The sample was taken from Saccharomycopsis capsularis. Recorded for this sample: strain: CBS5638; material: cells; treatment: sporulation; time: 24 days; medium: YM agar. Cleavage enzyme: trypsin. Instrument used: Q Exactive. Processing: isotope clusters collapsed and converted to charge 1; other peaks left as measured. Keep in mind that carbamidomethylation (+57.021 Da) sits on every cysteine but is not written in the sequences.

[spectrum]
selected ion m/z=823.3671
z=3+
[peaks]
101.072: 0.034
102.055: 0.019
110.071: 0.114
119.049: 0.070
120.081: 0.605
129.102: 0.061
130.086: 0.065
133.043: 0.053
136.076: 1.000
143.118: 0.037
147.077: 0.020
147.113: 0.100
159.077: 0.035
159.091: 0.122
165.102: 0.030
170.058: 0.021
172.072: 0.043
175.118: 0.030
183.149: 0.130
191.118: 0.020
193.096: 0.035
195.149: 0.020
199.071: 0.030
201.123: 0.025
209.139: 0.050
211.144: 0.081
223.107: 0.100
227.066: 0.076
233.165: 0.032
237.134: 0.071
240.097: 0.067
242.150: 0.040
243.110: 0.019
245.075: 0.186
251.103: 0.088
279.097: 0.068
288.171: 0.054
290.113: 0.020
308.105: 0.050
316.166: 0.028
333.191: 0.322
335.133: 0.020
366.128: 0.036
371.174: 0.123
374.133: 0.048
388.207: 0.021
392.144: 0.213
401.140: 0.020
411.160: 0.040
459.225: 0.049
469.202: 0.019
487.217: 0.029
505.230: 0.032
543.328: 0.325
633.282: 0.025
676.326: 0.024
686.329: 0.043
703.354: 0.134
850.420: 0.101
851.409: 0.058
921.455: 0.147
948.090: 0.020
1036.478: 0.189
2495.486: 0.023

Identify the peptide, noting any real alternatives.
{"EDFLQQNGYSSYDAFCPIWK": "99%"}

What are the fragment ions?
[(101.072, "imm Q"), (102.055, "a1"), (120.081, "imm F"), (129.102, "y1-H2O"), (130.086, "y1-NH3"), (133.043, "imm C(cam)"), (136.076, "imm Y"), (147.113, "y1"), (159.091, "imm W"), (172.072, "internal NG"), (183.149, "internal PI-CO"), (211.144, "internal PI"), (223.107, "internal YS-CO"), (227.066, "b2-H2O"), (242.150, "internal LQ"), (243.110, "internal QN"), (245.075, "b2"), (251.103, "internal YS"), (279.097, "internal YD"), (308.105, "internal FC"), (316.166, "y2-NH3"), (333.191, "y2"), (335.133, "internal NGY"), (366.128, "internal SYD"), (371.174, "internal CPI"), (374.133, "b3-H2O"), (392.144, "b3"), (487.217, "b4-H2O"), (505.230, "b4"), (543.328, "y4"), (633.282, "b5"), (686.329, "y5-NH3"), (703.354, "y5"), (850.420, "y6"), (921.455, "y7"), (1036.478, "y8")]

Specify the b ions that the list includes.
b2, b3, b4 and b5.

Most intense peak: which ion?
The peak at m/z 136.076 belongs to imm Y, i.e. the immonium ion of tyrosine.

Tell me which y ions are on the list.
y1, y2, y4, y5, y6, y7 and y8.